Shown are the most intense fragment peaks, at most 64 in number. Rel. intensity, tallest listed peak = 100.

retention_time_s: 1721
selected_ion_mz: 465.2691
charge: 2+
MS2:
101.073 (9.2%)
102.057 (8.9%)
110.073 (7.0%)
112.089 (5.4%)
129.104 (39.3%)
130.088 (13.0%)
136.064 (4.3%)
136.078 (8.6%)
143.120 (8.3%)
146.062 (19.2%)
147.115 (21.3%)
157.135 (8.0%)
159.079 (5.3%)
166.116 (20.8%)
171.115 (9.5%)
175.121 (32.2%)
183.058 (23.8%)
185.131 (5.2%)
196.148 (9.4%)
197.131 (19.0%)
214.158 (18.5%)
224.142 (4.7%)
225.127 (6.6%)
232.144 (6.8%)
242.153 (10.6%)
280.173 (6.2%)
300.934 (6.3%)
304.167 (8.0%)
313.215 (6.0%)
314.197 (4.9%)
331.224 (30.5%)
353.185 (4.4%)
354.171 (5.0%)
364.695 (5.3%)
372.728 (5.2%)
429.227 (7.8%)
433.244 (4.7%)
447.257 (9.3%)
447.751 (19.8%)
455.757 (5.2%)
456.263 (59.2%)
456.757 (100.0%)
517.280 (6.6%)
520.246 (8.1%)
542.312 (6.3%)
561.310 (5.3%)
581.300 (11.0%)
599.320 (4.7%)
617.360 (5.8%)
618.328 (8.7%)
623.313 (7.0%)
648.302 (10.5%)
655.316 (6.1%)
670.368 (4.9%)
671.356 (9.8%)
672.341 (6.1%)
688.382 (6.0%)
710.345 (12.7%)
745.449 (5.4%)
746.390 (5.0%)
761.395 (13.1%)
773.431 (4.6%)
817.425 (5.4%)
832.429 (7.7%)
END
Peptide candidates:
  QIELDRR [probable, 95%]
Formula: C38H68N14O13
Theoretical neutral mass: 928.5090 Da
Precursor error: +15.7 ppm
Cleavages seen: 4 of 6
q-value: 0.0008
Protein: GTPase HflX (hflX, A0AAW9JKV7)
Taxon: Carnobacterium maltaromaticum
Observed mass: 928.524 Da
Annotated peaks: 101.073 a1; 102.057 imm. E; 112.089 imm. R-17; 175.121 y1; 214.158 a2; 224.142 b2-18; 225.127 b2-17; 242.153 b2; 280.173 y4^2; 313.215 y2-18; 314.197 y2-17; 331.224 y2; 353.185 b3-18; 354.171 b3-17; 429.227 y3-17; 456.263 precursor-18^2; 456.757 precursor-17^2; 542.312 y4-17; 581.300 b5-18; 670.368 y5-18; 671.356 y5-17; 688.382 y5

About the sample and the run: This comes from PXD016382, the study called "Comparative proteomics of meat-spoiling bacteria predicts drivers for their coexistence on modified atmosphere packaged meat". Enzymatic digestion was performed using trypsin. Fragment spectra were generated by HCD and measured on Q Exactive HF-X.